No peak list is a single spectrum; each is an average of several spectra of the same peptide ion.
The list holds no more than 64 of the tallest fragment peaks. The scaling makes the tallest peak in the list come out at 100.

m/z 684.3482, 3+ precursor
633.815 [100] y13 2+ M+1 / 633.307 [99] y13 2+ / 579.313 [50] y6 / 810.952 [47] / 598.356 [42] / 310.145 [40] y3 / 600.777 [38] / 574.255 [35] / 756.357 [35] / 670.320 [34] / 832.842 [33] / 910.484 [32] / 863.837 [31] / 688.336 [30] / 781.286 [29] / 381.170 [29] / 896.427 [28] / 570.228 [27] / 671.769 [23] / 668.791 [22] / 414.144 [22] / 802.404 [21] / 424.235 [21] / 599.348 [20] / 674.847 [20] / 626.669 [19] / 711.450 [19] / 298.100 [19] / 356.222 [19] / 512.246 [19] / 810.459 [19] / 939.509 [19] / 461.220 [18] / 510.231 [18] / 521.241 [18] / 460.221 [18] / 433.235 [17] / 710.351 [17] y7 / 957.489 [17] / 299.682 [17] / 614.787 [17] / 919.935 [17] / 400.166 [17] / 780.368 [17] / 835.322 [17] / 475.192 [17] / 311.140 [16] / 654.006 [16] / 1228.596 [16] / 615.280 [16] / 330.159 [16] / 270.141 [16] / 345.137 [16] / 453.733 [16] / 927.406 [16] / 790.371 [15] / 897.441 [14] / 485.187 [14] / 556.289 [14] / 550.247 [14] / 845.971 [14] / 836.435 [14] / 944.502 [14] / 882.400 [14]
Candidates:
#1 EVDMVIVPATTGQMGVLPGH, 90%
PTMs: none; Molecular formula: C89H147N23O28S2; Calculated monoisotopic mass: 2050.0227 Da; Explained intensity: 20%; Order not shown by the fragments: E1-V7, P8-Q13, G15-L17, P18-H20

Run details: Derived from Zea mays. Which fragmentation method? CID.